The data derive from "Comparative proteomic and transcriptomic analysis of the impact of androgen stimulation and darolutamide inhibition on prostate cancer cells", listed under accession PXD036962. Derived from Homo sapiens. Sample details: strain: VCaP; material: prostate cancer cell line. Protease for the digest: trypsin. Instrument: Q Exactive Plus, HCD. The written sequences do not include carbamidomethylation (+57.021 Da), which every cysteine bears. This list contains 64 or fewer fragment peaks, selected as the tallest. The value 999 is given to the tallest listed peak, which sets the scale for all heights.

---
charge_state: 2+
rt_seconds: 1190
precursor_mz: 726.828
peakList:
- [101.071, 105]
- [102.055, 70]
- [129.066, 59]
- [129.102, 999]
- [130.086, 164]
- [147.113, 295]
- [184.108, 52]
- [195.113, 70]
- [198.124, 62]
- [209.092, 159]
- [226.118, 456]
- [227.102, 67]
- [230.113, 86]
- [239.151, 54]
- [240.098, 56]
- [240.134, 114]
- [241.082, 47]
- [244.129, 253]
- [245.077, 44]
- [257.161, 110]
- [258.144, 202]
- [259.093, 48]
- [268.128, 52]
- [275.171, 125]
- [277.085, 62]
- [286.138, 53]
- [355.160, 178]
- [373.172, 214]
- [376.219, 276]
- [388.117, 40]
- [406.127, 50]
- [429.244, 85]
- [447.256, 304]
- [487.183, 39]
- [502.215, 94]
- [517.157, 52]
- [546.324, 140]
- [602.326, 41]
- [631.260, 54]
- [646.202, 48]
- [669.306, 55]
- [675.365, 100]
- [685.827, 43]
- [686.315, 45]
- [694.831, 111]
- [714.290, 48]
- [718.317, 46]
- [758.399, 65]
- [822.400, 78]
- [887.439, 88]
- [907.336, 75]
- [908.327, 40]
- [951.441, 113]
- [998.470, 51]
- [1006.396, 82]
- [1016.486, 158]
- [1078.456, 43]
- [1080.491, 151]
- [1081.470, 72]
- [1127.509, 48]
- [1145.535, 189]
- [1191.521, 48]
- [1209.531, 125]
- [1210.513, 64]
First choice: DKEEEM(+15.99)EVATQK
Reliability: confident
Not ruled out: n/a
Elemental formula: C58H97N15O26S; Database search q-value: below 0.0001; Protein match: Serine/threonine-protein kinase MRCK beta (CDC42BPB, Q9Y5S2); Position in protein: 600-611; Protein's organism: Homo sapiens; Order not fixed by the main ion series: none
Peak annotations: 129.102: y(1)-H2O, 226.118: b(2)-H2O, 447.256: y(4), 147.113: y(1), 376.219: y(3), 244.129: b(2), 373.172: b(3), 258.144: y(2)-NH3, 1145.535: y(10)-CH4SO, 355.160: b(3)-H2O, 130.086: y(1)-NH3, 1016.486: y(9)-CH4SO, 1080.491: y(9), 546.324: y(5), 275.171: y(2), 1209.531: y(10), 951.441: y(8), 694.831: precursor-CH4SO^2, 257.161: y(2)-H2O, 101.071: Q immonium, 675.365: y(6), 502.215: b(4), 230.113: int(TQ), 429.244: y(4)-H2O, 1006.396: b(8), 822.400: y(7), 907.336: b(7), 102.055: E immonium, 227.102: b(2)-NH3, 758.399: y(7)-CH4SO, 277.085: int(EM(+15.99)), 669.306: y(11)^2, 631.260: b(5), 406.127: int(EEM(+15.99)), 1191.521: y(10)-H2O, 714.290: b(6)-CH4SO, 259.093: int(EE), 241.082: int(EE-H2O), 718.317: precursor-NH3^2, 388.117: int(EEM(+15.99)-H2O)